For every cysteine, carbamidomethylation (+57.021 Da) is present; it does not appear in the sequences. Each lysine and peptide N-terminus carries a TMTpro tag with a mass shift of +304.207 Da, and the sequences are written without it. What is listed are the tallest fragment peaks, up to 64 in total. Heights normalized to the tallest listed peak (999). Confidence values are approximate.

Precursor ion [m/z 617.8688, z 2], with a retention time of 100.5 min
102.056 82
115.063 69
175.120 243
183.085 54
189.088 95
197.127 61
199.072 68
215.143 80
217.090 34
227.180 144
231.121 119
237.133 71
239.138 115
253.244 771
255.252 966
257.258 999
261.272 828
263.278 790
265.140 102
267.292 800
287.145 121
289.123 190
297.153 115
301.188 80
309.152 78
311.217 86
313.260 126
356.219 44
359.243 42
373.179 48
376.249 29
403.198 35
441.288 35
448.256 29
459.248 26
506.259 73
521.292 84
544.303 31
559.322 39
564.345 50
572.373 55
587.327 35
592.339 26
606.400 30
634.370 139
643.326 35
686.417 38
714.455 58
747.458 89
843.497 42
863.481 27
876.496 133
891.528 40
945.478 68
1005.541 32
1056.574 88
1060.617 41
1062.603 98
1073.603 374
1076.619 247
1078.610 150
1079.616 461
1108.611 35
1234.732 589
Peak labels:
m/z 175.12: y1 +R
m/z 359.24: y3 +AI
m/z 301.19: y5 2+ +IE
m/z 714.46: y6 +L
m/z 843.50: y7 +E
m/z 521.29: b2 +SE
m/z 634.37: b3 +L
m/z 747.46: b4 +I
m/z 876.50: b5 +E
m/z 1060.62: b7 +AI
m/z 1234.73: precursor
m/z 102.06: imm E
Peptide: SELIEAIR
Confidence: 90%
PTMs: only the fixed ones
Chemical formula: C48[13C]7H96N12[15N]2O17
Mass error: -1.9 ppm
Bond coverage: 6 of 7
Observed mass: 1233.723 Da

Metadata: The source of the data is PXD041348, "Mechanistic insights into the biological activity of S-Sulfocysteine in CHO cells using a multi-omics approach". Origin (species): Cricetulus griseus. Recorded for this sample: run type: fraction series; strain: CHO-K1 GS; material: cells; extract: tryptic peptides, high pH reversed-phase fraction; fraction: fraction 2. The protease here was trypsin. Acquisition was done on timsTOF Pro.